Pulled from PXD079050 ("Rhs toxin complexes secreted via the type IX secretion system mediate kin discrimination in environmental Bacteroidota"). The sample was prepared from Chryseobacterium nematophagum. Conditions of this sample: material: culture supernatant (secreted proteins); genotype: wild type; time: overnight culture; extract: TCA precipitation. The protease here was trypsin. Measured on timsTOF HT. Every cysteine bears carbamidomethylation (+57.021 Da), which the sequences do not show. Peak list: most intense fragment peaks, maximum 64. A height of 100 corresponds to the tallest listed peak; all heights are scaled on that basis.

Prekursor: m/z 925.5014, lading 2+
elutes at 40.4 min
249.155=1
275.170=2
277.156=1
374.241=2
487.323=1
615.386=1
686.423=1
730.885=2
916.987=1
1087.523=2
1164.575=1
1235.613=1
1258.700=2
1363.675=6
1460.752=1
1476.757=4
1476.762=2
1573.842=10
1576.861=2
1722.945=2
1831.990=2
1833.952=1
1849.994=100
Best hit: YILSDN[Deamidated]TQ[Deamidated]KVAQIVKQ
Conf.: 0.95
Modifications: deamidation on N6 and deamidation on Q8 | Molecular formula: C82H136N20O28 | Calculated monoisotopic mass: 1848.9833 Da | Share of listed intensity explained: 93% | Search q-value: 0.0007 | Measured neutral mass: 1848.988 Da | Residues the ladder does not order: Y1-I2, S4-D5, N6-V10, K15-Q16
Matched peaks: 249.16 (a2); 275.17 (y2); 277.16 (b2); 374.24 (y3); 487.32 (y4); 615.39 (y5); 686.42 (y6); 730.89 (y13 2+); 916.99 (precursor-NH3 2+); 1164.58 (b10); 1235.61 (b11); 1258.70 (y11); 1363.68 (b12); 1460.75 (y13); 1476.76 (b13); 1573.84 (y14); 1849.99 (precursor)